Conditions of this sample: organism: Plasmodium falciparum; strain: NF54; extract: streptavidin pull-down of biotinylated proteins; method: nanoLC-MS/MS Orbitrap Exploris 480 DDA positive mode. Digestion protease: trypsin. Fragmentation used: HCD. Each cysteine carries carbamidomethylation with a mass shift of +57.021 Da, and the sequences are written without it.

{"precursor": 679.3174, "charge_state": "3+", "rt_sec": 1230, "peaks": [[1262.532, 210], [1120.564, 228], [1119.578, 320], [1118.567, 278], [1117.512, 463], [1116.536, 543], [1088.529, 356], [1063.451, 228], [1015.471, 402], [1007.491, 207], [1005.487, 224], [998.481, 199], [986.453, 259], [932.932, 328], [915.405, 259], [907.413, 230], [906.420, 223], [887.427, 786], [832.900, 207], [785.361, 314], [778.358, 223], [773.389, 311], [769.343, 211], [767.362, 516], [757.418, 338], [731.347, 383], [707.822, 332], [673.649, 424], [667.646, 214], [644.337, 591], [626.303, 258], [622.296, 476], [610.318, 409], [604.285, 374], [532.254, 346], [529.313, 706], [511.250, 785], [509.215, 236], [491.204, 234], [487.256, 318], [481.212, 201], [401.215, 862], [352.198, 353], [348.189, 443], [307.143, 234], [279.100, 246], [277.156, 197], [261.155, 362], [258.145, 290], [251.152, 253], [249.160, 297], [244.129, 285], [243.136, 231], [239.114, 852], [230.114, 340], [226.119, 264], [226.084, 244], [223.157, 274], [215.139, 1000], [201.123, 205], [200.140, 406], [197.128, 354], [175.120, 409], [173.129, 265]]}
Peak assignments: 175.120 = y1, 226.084 = b2-H2O, 401.215 = y3, 487.256 = y8^2, 491.204 = b4-H2O, 509.215 = b4, 529.313 = y4, 604.285 = b5-H2O, 622.296 = b5, 626.303 = y10^2, 644.337 = y5, 673.649 = parent-NH3^3, 707.822 = y11^2, 757.418 = y6, 767.362 = b6-H2O, 785.361 = b6, 832.900 = y13^2, 1063.451 = b8, 1088.529 = y9
Top candidate: ENQHIYYDTDLDKPER
Estimated probability: 0.99
Other candidates: n/a
Calculated mass: 2034.9283 Da; Explained intensity: 33%; Cleavages seen: 11 of 15; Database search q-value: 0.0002; Residues whose order the peaks leave open: E1-Q3, T9-D10, P14-E15
Probably co-isolated: ELTQNYVYSNK, charge 2, m/z 679.83; its peaks: 243.136 = b2, 261.155 = y2, 348.189 = y3, 511.250 = y4, 610.318 = y5, 773.389 = y6, 887.427 = y7, 1116.536 = y9